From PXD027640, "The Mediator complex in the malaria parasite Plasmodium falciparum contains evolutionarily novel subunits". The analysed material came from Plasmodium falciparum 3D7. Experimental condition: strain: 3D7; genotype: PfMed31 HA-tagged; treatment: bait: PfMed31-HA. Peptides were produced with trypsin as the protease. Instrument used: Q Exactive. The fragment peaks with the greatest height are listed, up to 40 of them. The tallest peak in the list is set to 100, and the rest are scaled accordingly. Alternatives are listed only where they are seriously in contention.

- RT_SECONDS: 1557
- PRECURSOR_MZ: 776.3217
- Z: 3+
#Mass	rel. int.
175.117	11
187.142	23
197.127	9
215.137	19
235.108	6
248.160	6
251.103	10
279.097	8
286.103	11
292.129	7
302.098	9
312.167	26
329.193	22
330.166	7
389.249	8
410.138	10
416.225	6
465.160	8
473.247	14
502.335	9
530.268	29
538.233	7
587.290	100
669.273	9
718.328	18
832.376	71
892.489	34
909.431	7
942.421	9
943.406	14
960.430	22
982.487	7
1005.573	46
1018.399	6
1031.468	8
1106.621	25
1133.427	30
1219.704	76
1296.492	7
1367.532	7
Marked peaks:
175.117 → y1
235.108 → YA internal
251.103 → YD-CO internal
279.097 → YD internal
302.098 → GED internal
312.167 → y3-NH3
329.193 → y3
410.138 → MYD internal
416.225 → y4
465.160 → YGED internal
473.247 → y5
530.268 → y6
538.233 → b4
587.290 → y7
669.273 → b5
718.328 → y8
832.376 → y10
942.421 → y11-H2O
943.406 → y11-NH3
960.430 → y11
1018.399 → b8
1031.468 → y12
1133.427 → b9
1296.492 → b10
1367.532 → b11
Best hit: KMYDMYGEDYAQGGMGGGSPGR - near certain, 99%
Elemental formula: C97H143N27O34S3
Calculated mass: 2325.9453 Da
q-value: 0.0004
Organism: Plasmodium falciparum
Order not shown by the fragments: K1-D4, Y6-E8, P20-G21